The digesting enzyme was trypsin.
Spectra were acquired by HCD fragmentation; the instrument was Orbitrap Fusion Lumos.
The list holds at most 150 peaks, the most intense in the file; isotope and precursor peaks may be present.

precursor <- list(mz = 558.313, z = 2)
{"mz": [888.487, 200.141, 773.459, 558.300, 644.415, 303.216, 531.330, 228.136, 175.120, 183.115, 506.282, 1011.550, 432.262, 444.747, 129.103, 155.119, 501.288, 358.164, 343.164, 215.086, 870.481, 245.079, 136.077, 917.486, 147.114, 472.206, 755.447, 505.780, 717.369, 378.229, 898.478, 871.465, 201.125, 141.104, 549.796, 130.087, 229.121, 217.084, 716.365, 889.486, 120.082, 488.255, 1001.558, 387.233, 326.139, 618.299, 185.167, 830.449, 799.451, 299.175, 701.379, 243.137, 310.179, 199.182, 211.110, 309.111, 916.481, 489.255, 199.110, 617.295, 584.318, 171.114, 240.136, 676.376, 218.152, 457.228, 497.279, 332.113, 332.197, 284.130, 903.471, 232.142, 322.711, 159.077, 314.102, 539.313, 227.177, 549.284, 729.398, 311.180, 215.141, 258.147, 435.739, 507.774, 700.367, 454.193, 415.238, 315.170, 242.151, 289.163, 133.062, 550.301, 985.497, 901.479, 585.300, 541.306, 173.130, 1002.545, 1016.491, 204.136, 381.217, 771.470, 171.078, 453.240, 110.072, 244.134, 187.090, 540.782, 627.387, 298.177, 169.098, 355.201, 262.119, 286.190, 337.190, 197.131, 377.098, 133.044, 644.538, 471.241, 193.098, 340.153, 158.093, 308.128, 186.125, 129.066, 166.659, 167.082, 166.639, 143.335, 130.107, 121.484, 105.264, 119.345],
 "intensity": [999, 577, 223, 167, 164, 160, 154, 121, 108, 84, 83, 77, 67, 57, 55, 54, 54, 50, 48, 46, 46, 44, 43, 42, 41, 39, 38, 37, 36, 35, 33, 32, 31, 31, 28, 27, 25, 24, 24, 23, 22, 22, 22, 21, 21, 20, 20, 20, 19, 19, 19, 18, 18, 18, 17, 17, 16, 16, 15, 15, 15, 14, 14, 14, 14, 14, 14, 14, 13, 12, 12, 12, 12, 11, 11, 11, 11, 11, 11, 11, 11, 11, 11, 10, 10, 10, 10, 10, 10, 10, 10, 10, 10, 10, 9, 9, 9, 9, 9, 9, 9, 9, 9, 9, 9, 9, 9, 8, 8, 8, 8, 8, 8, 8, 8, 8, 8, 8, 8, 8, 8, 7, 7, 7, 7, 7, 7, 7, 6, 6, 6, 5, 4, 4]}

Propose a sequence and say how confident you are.
NIDELVEKR
Estimated confidence: 0.99

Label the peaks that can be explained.
- 888.487: y(7)
- 200.141: a(2)
- 773.459: y(6)
- 644.415: y(5)
- 303.216: y(2)
- 531.330: y(4)
- 228.136: b(2)
- 175.120: y(1)
- 432.262: y(3)
- 444.747: y(7)²⁺
- 501.288: y(8)²⁺
- 358.164: int(IDE)
- 343.164: b(3)
- 870.481: y(7)-H2O
- 245.079: int(DE)
- 472.206: b(4)
- 755.447: y(6)-H2O
- 378.229: y(6)-H2O²⁺
- 871.465: y(7)-NH3
- 201.125: int(ID-CO)
- 549.796: precursor-NH3²⁺
- 229.121: int(ID)
- 217.084: int(DE-CO)
- 889.486: y(7) iso1
- 387.233: y(6)²⁺
- 326.139: b(3)-NH3
- 243.137: int(EL)
- 211.110: b(2)-NH3
- 240.136: int(EK-H2O)
- 322.711: y(5)²⁺
- 215.141: int(EL-CO)
- 258.147: int(EK)
- 435.739: y(7)-H2O²⁺
- 454.193: b(4)-H2O
- 415.238: y(3)-NH3
- 315.170: a(3)
- 550.301: precursor-NH3²⁺ iso1
- 627.387: y(5)-NH3
- 286.190: y(2)-NH3
- 340.153: int(IDE-H2O)
- 158.093: y(1)-NH3

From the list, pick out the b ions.
b2, b3 and b4.